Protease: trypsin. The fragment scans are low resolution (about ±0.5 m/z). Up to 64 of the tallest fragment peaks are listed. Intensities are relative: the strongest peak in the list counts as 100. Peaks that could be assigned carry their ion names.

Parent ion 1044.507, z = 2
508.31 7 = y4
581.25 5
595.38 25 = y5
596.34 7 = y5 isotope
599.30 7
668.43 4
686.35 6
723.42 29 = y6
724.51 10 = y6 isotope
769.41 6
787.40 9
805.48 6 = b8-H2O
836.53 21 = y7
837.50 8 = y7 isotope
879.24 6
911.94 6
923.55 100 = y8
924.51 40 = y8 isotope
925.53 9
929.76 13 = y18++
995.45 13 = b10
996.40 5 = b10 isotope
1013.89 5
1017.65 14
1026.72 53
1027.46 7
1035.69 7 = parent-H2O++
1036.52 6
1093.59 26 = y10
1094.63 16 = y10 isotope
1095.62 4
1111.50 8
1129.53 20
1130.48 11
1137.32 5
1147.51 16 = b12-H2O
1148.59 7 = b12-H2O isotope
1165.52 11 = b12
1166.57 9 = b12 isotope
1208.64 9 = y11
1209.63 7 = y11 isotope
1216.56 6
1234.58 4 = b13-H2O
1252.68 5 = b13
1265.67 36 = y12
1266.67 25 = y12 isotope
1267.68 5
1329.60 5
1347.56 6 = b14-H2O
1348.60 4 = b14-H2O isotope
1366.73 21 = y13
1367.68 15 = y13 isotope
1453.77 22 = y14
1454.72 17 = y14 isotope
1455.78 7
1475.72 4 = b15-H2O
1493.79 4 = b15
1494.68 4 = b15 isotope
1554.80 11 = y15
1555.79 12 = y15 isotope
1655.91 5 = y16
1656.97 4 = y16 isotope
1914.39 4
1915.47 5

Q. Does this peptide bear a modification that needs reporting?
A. None.

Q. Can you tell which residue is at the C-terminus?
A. That is arginine (R).

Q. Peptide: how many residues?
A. Number of residues: 20.

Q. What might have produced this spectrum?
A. TETTTTSTGDGISLQSGYLR - 99%

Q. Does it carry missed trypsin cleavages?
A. No missed cleavages.